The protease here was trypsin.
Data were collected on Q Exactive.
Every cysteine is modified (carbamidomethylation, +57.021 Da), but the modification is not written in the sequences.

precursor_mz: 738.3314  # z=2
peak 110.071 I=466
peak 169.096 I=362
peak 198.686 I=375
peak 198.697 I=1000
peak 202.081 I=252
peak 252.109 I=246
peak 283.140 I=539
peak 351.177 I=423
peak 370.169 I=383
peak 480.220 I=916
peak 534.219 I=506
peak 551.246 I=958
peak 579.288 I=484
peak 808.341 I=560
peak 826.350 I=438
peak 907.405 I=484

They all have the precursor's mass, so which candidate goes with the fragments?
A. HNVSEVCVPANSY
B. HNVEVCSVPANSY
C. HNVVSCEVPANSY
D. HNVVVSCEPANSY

Candidate B. Ion matches (b and y): 4 for A, 6 for B, 4 for C and 3 for D.

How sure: very high
Ions assigned: 110.071 is immonium H; 169.096 is internal PA; 202.081 is internal NS; 252.109 is b_2; 283.140 is internal PAN; 351.177 is b_3; 370.169 is internal PANS; 480.220 is b_4; 534.219 is y_5-NH3; 551.246 is y_5; 579.288 is b_5; 808.341 is b_7-H2O; 826.350 is b_7; 907.405 is b_8-H2O